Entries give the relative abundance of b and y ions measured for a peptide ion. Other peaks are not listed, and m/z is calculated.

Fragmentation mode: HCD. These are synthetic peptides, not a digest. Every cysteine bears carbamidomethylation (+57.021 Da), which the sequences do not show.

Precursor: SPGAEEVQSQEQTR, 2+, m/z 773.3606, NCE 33
175.119 12 y1
185.092 22 b2
242.114 47 b3
276.167 11 y2
313.151 30 b4
404.225 17 y3
442.193 25 b5
533.268 20 y4
571.236 27 b6
661.326 19 y5
670.304 19 b7
729.845 52 y13²⁺
748.358 77 y6
798.363 8 b8
876.417 100 y7
885.395 1 b9
975.485 69 y8
1104.528 65 y9
1142.496 1 b11
1233.571 63 y10
1270.555 2 b12
1304.608 18 y11
1361.629 44 y12
1371.602 2 b13

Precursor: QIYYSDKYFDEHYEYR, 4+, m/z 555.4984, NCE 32
175.119 15 y1
242.150 3 b2
338.182 55 y2
384.177 45 y5²⁺
448.698 42 y6²⁺
467.225 37 y3
483.886 8 y10³⁺
506.212 19 y7²⁺
551.239 100 y12³⁺
579.746 44 y8²⁺
605.593 39 y13³⁺
630.288 93 y4
659.948 27 y14³⁺
661.278 59 y9²⁺
662.298 16 b10²⁺
725.325 15 y10²⁺
767.347 23 y5
826.355 41 y12²⁺
896.390 15 y6
907.886 17 y13²⁺
1011.417 18 y7
1158.485 21 y8
1321.548 11 y9

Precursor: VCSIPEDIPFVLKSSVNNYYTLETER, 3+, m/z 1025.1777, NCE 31
175.119 9 y1
260.106 51 b2
347.138 62 b3
405.209 10 y3
460.222 8 b4
534.252 6 y4
647.336 3 y5
686.318 2 b6
748.384 11 y6
852.415 3 y14²⁺
908.957 6 y15²⁺
911.447 17 y7
958.492 3 y16²⁺
1074.510 5 y8
1080.552 50 y18²⁺
1082.043 5 b19²⁺
1137.094 15 y19²⁺
1188.553 4 y9
1194.608 4 y20²⁺
1259.129 3 y21²⁺
1302.596 15 y10
1307.655 100 y22²⁺
1364.197 3 y23²⁺
1401.664 7 y11
1407.714 13 y24²⁺
1488.697 12 y12
1575.729 23 y13
1703.823 10 y14
1816.908 9 y15

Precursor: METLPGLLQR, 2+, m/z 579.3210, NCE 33
175.119 16 y1
261.090 32 b2
303.178 2 y2
342.214 19 y6²⁺
362.138 30 b3
416.262 3 y3
586.367 5 y5
683.420 100 y6
796.504 8 y7
897.552 23 y8
1026.594 4 y9

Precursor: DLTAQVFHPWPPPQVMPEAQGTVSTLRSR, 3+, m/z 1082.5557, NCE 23
175.119 8 y1
229.118 6 b2
330.166 4 b3
488.780 4 y9²⁺
529.262 16 b5
588.328 10 y11²⁺
628.330 20 b6
701.376 10 y13²⁺
775.398 15 b7
857.441 5 b15²⁺
912.457 54 b8
922.961 5 b16²⁺
928.986 7 y17²⁺
977.512 8 y18²⁺
1026.039 69 y19²⁺
1071.527 11 b19²⁺
1119.078 10 y20²⁺
1135.557 4 b20²⁺
1167.605 100 y21²⁺
1195.589 24 b10
1236.134 10 y22²⁺
1309.668 13 y23²⁺
1401.745 4 y13
1844.915 4 b16

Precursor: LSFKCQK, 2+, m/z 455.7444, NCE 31
147.113 11 y1
201.123 25 b2
275.171 4 y2
282.152 5 y4²⁺
355.686 41 y5²⁺
399.202 100 y6²⁺
435.202 53 y3
476.287 1 b4
563.297 45 y4
636.317 3 b5
710.365 60 y5
764.376 4 b6
797.397 80 y6

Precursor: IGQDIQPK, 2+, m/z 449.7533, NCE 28
147.113 9 y1
171.113 18 b2
244.166 56 y2
299.171 5 b3
364.701 6 y6²⁺
372.224 7 y3
393.211 1 y7²⁺
414.198 14 b4
485.308 10 y4
527.282 3 b5
600.335 25 y5
655.341 4 b6
728.394 17 y6
785.415 100 y7

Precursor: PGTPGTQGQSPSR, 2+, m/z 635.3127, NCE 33
155.081 39 b2
256.129 41 b3
359.204 7 y3
507.752 100 y10²⁺
558.276 9 y11²⁺
631.316 20 y6
759.374 12 y7
860.422 17 y8
917.444 17 y9
1014.496 76 y10
1172.565 9 y12

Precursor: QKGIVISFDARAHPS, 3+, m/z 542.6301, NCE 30
106.050 4 y1
203.103 100 y2
257.161 1 b2
314.182 2 b3
319.672 39 y6²⁺
340.162 1 y3
377.186 2 y7²⁺
411.199 1 y4
427.266 1 b4
450.720 4 y8²⁺
494.236 15 y9²⁺
550.778 27 y10²⁺
600.312 39 y11²⁺
638.337 6 y6
656.854 3 y12²⁺
685.365 45 y13²⁺
712.394 9 b13²⁺
749.412 5 y14²⁺
753.364 5 y7
900.432 5 y8
987.464 15 y9
1100.548 4 y10

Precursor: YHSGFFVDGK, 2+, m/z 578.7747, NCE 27
147.113 4 y1
204.134 35 y2
301.130 100 b2
319.161 14 y3
388.162 11 b3
418.230 5 y4
419.698 1 b7²⁺
445.183 1 b4
477.211 1 b8²⁺
497.243 62 y9²⁺
565.298 5 y5
592.251 3 b5
712.366 2 y6
739.320 4 b6
769.388 12 y7
838.388 8 b7
856.420 67 y8
953.415 9 b8
993.479 1 y9
1010.437 1 b9

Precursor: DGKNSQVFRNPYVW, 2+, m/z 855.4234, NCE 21
205.097 1 y1
301.151 2 b3
304.166 3 y2
415.194 2 b4
502.226 1 b5
564.282 6 y4
573.786 1 b10²⁺
622.313 2 b11²⁺
630.284 1 b6
678.325 2 y5
703.844 22 b12²⁺
729.353 3 b7
753.378 100 b13²⁺
769.399 2 y12²⁺
797.910 12 y13²⁺
834.426 4 y6
876.421 2 b8
981.494 4 y7
1032.522 2 b9
1080.562 2 y8
1146.565 4 b10
1208.621 1 y9
1295.653 1 y10
1406.681 1 b12

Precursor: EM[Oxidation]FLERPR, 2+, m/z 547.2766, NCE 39
175.119 55 y1
272.172 100 y2
277.085 29 b2
279.161 7 y4²⁺
335.703 21 y5²⁺
409.238 66 y6²⁺
424.154 11 b3
428.273 45 y3
482.755 14 y7²⁺
557.315 33 y4
670.399 36 y5
817.468 37 y6
822.381 2 b6

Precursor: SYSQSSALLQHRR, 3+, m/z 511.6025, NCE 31
175.119 4 y1
251.103 9 b2
338.135 1 b3
355.214 1 y5²⁺
411.756 1 y6²⁺
447.275 1 y7²⁺
468.279 1 y3
490.791 6 y8²⁺
534.307 24 y9²⁺
598.336 14 y10²⁺
641.852 100 y11²⁺
723.384 3 y12²⁺
1067.607 1 y9

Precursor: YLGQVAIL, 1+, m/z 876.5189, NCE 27
245.186 6 y2
277.155 46 b2
334.176 22 b3
415.292 5 y4
462.235 80 b4
561.303 54 b5
632.340 100 b6
745.424 48 b7